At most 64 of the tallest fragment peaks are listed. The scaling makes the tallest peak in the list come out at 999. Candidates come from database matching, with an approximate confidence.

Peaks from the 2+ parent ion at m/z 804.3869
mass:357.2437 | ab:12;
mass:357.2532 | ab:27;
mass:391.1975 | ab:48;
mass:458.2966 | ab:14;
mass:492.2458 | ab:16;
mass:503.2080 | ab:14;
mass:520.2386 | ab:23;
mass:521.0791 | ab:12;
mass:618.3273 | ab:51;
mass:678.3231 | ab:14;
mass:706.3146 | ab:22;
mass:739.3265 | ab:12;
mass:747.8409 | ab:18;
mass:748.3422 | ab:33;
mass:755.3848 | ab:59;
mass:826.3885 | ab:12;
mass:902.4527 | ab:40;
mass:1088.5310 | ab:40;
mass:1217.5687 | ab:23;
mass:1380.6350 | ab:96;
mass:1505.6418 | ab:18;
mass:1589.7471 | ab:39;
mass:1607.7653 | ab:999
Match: INYEWFHC(cam)TPIK
Assignment confidence: 99%
Formula: C76H106N18O19S; Explained intensity: 92%; Bond coverage: 9 of 11; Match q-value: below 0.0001; Organism: Saccharomyces cerevisiae
Identified fragments: 357.2532: y3, 391.1975: b3, 458.2966: y4, 492.2458: a4, 503.2080: b4-NH3, 520.2386: b4, 618.3273: y5, 678.3231: a5, 706.3146: b5, 739.3265: y11-NH3++, 747.8409: y11++, 755.3848: y6, 902.4527: y7, 1088.5310: y8, 1217.5687: y9, 1380.6350: y10, 1607.7653: precursor

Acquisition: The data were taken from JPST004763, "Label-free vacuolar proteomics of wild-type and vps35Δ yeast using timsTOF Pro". The analysed material came from Saccharomyces cerevisiae. The digesting enzyme was trypsin. Data were collected on timsTOF Pro.